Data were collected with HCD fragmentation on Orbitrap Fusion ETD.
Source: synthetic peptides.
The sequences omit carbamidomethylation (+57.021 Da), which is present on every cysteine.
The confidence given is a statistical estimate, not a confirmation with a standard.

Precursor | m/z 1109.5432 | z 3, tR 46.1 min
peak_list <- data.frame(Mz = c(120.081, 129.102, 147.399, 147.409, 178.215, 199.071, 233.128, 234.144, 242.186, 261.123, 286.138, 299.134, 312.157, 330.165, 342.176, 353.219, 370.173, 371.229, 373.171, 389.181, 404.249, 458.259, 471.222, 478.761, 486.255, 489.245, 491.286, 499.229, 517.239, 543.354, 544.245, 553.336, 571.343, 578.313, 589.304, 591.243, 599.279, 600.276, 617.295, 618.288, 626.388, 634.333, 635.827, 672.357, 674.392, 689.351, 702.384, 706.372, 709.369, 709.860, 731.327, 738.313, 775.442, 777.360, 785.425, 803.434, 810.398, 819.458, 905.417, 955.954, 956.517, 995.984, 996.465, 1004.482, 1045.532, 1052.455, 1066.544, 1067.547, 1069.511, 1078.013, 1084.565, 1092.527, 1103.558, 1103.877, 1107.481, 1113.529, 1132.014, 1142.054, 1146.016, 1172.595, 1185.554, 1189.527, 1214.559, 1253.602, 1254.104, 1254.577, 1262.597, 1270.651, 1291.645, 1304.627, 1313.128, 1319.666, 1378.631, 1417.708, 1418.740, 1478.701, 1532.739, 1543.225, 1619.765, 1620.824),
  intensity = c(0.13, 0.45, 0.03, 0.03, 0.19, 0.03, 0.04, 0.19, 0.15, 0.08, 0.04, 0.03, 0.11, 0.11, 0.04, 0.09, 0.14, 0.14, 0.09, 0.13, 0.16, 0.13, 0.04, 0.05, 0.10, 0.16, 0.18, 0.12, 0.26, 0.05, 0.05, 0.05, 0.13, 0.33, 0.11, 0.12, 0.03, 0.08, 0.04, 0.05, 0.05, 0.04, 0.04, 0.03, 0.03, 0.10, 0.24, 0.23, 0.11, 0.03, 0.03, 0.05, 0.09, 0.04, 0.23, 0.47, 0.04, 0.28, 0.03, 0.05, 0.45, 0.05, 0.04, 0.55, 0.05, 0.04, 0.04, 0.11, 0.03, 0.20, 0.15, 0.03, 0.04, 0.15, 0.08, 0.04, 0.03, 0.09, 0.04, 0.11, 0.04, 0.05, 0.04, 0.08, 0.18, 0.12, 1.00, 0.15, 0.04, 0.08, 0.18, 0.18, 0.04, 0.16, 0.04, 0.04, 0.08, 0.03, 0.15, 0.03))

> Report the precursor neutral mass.
3325.608 Da, where the mass equals 3 times (m/z − 1.00728).

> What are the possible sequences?
LKESLMTPGSGAFPYQSDFWQHLQSSGLSK, probability 0.99

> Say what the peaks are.
y2 (234.144), y4 (404.249), y5 (491.286), y6 (578.313), y7 (706.372), y8 (819.458), y9 (956.517), y9^2 (478.761), y10 (1084.565), y11 (1270.651), y11^2 (635.827), y12 (1417.708), y12^2 (709.369), y13 (1532.739), y14 (1619.765), y14^2 (810.398), y16^2 (955.954), y17^2 (1004.482), y18^2 (1078.013), y19^2 (1113.529), y20^2 (1142.054), y21^2 (1185.554), y23^2 (1262.597), y24^2 (1313.128), y25^2 (1378.631), y27^2 (1478.701), y28^2 (1543.225), b2 (242.186), b3 (371.229), b4 (458.259), b5 (571.343), b6 (702.384), b7 (803.434), b12 (1172.595), b13 (1319.666), b22^2 (1254.577), y1-18 (129.102), y7-17 (689.351), y10-18 (1066.544), y10-17 (1067.547), y18-17^2 (1069.511), y24-17^2 (1304.627), b3-18 (353.219), b5-18 (553.336), b7-18 (785.425), a5 (543.354), a6 (674.392), a7 (775.442), parent-17^3 (1103.877), internal PY-28 (233.128), internal PY (261.123), internal PGSG (299.134), internal ESL-18 (312.157), internal ESL (330.165), internal PGSGA (370.173), internal PYQ (389.181), internal PGSGAF (517.239), internal PYQSD (591.243), internal FWQH (599.279), internal PYQSDF (738.313), immonium F (120.081), y12^2 iso1 (709.860)

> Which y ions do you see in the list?
y2, y4, y5, y6, y7, y8, y9, y10, y11, y12, y13, y14, y16, y17, y18, y19, y20, y21, y23, y24, y25, y27 and y28.

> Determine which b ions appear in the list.
b2, b3, b4, b5, b6, b7, b12, b13 and b22.

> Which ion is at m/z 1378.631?
Assignment for m/z 1378.631: y25^2, i.e. the last 25 residues (MTPGSGAFPYQSDFWQHLQSSGLSK), charge 2+.